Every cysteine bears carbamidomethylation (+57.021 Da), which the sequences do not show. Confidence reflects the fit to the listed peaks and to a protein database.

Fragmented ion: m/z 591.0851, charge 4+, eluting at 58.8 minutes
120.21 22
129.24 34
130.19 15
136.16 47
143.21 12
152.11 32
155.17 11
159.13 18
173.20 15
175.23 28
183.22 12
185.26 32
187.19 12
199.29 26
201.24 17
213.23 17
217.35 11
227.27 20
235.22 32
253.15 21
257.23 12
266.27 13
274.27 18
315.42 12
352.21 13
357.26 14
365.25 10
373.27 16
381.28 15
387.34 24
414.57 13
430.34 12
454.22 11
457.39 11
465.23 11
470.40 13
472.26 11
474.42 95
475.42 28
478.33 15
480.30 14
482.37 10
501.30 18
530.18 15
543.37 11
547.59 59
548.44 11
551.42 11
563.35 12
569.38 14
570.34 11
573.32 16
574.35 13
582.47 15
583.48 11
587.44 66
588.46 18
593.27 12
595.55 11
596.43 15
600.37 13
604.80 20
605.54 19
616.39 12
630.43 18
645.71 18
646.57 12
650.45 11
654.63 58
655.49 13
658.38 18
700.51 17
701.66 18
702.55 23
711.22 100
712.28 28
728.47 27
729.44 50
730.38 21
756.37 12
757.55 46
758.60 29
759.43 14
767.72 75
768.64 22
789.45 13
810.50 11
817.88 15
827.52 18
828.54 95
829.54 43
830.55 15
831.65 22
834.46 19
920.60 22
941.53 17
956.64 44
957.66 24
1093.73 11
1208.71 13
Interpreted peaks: 175.23 (y1 +R), 274.27 (y2 +V), 387.34 (y3 +L), 474.42 (y4 +S), 587.44 (y5 +L), 700.51 (y6 +L), 757.55 (y7 +G), 956.64 (y9 +QA), 1093.73 (y10 +H), 547.59 (y10++), 1208.71 (y11 +D), 654.63 (y12++ +V), 711.22 (y13++ +L), 357.26 (b3 +LDK), 472.26 (b4 +N[Deamidated]), 658.38 (b6 +DA), 729.44 (b7 +A), 365.25 (b7++), 941.53 (b9 +VL), 831.65 (b16++), 257.23 (y2-NH3), 457.39 (y4-NH3), 201.24 (a2), 630.43 (a6 or b18+++), 767.72 (y14++ or b14++), 810.50 (b8-H2O or y8-H2O), 828.54 (y8 or b8), 475.42 (y4 isotope), 588.46 (y5 isotope), 730.38 (b7 isotope), 758.60 (y7 isotope), 957.66 (y9 isotope)
Likeliest peptide: LDKN[Deamidated]DAAVLLVDHQAGLLSLVR (95%)
Elemental formula: C104H177N29O33
Calculated mass: 2360.3064 Da
Error: +2.1 ppm
Bonds covered: 16 of 21
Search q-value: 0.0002
Neutral mass: 2360.311 Da
Order taken from the database: L1-K3, D5-A6, V8-L9, Q14-A15

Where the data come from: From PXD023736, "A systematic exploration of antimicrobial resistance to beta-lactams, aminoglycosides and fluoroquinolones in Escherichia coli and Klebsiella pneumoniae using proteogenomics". Sampled organism(s): Escherichia coli. The sample: material: cell pellet; medium: Mueller-Hinton II broth; time: overnight culture. Proteins were proteolysed with trypsin. Fragmentation: HCD; instrument: Orbitrap Fusion Lumos. Fragment tolerance: 0.5 m/z.